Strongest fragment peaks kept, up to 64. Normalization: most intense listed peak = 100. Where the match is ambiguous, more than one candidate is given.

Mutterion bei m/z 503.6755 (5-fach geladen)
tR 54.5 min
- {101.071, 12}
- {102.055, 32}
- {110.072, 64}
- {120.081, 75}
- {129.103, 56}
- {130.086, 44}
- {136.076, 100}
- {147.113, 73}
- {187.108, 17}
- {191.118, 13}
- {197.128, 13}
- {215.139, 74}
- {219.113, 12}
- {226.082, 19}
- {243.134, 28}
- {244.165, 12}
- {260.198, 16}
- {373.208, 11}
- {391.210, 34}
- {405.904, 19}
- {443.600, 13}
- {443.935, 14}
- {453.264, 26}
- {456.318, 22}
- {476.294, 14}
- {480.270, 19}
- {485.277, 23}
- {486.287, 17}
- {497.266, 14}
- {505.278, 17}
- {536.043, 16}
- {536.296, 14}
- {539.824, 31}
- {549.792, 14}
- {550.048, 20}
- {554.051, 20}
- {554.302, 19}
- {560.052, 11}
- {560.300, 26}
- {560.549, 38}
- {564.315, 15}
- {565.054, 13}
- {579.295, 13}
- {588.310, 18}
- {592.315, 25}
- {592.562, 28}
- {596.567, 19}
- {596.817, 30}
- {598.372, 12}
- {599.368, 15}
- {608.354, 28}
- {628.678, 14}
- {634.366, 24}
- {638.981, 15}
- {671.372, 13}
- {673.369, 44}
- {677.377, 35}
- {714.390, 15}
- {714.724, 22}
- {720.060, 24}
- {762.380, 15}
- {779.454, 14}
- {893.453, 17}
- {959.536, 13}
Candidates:
#1 LENQETRVSEIHSLVHRLPEK (prob. 99%)
Theoretical neutral mass: 2513.3350 Da; Backbone bonds with an ion: 12 of 20; Protein's organism: Mus musculus; Measured neutral mass: 2513.341 Da; Stretches of unproven order: L1-E2, T6-E10, L14-V15, H16-R17, P19-E20
Assigned peaks:
m/z 101.071: immonium Q
m/z 102.055: immonium E
m/z 110.072: immonium H
m/z 129.103: y1-H2O
m/z 130.086: y1-NH3
m/z 147.113: y1
m/z 187.108: y3++
m/z 215.139: a2
m/z 243.134: b2
m/z 373.208: y3
m/z 405.904: y10+++
m/z 443.600: y11+++
m/z 443.935: y11+++ 13C
m/z 486.287: y4
m/z 539.824: y9++
m/z 579.295: b15+++
m/z 608.354: y10++
m/z 634.366: y16+++
m/z 677.377: y17+++
m/z 714.724: b18+++
m/z 720.060: y18+++
m/z 762.380: b13++
m/z 779.454: y6

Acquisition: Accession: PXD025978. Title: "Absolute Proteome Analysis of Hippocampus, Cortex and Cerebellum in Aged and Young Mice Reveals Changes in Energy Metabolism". Organism of origin: Mus musculus. Recorded for this sample: strain: C57BL/10J; extract: SDS lysate, MED FASP LysC and trypsin digest. Peptides were produced with trypsin as the protease. The peptide ions were fragmented by HCD; the mass spectrometer was Q Exactive HF.